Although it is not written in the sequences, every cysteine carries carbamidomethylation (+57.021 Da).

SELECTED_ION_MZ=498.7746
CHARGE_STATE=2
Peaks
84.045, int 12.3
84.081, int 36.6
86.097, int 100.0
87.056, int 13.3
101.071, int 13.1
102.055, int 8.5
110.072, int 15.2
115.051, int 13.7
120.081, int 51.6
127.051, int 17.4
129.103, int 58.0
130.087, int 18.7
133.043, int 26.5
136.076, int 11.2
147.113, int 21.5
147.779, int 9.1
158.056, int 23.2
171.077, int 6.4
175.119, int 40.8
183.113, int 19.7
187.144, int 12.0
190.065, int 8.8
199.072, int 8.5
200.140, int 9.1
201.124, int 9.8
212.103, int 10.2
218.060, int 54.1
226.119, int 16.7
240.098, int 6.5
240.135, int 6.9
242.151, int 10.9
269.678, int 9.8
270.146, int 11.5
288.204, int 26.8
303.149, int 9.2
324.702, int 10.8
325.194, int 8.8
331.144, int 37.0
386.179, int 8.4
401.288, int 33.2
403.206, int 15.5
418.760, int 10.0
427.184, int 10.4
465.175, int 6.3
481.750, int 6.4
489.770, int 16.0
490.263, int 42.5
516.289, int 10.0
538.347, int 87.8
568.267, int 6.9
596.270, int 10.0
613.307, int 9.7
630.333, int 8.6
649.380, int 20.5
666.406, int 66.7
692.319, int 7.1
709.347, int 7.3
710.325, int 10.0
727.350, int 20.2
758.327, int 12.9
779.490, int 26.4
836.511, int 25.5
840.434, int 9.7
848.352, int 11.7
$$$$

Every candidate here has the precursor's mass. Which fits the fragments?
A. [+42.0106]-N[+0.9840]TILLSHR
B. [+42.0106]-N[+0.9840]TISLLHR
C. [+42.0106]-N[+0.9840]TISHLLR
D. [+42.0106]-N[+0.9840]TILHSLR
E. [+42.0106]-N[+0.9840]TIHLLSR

Best fit: C

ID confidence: probable, 90%
Identified fragments:
- Imm-L/I, 86.097
- Imm-H, 110.072
- y1, 175.119
- y4++, 269.678
- y2, 288.204
- y3, 401.288
- b7-NH3++, 403.206
- prec-H2O++, 489.770
- prec-NH3++, 490.263
- y4, 538.347
- a5, 568.267
- b5, 596.270
- b6, 709.347